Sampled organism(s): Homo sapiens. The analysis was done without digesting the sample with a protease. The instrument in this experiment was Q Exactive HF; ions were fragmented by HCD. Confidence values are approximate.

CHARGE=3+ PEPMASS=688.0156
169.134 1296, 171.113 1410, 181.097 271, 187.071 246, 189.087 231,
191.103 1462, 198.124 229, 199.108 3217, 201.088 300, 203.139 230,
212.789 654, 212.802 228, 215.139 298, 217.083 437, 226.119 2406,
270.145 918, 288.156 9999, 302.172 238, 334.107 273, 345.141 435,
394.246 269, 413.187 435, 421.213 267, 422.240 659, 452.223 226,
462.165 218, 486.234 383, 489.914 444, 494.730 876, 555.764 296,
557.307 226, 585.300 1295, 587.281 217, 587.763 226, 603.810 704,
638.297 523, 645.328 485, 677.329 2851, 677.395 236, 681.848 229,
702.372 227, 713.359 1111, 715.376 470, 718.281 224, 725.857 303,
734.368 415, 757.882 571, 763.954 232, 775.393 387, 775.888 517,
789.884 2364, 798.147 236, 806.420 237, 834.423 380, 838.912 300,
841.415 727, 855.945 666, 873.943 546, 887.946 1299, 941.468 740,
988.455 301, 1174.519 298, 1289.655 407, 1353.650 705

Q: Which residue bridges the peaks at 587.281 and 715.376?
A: Observed 128.095, residue mass 128.095, matched to lysine (K).

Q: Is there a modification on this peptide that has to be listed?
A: Yes, it bears oxidation on M13.

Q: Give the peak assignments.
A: 288.16 -> y3; 199.11 -> int PT; 677.33 -> b13++; 226.12 -> int PQ; 789.88 -> b15++; 191.10 -> y2; 171.11 -> int PT-CO; 887.95 -> b17++; 270.15 -> y3-H2O; 941.47 -> b9; 1353.65 -> b13; 603.81 -> b12++; 422.24 -> int PQPV; 757.88 -> y15-H2O++; 638.30 -> int PPAM(+15.99)PQ; 715.38 -> b7; 217.08 -> b2; 345.14 -> b3; 413.19 -> int PPAM(+15.99); 1289.66 -> b13-CH4SO; 725.86 -> b14++; 181.10 -> int PT-H2O; 189.09 -> a2; 198.12 -> int PQ-CO; 587.28 -> b6

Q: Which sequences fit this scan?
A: SEQKGGKPEPPAM(+15.99)PQPVPTA, probability 99%

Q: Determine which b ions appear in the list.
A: b2, b3, b6, b7, b9, b12, b13, b14, b15 and b17.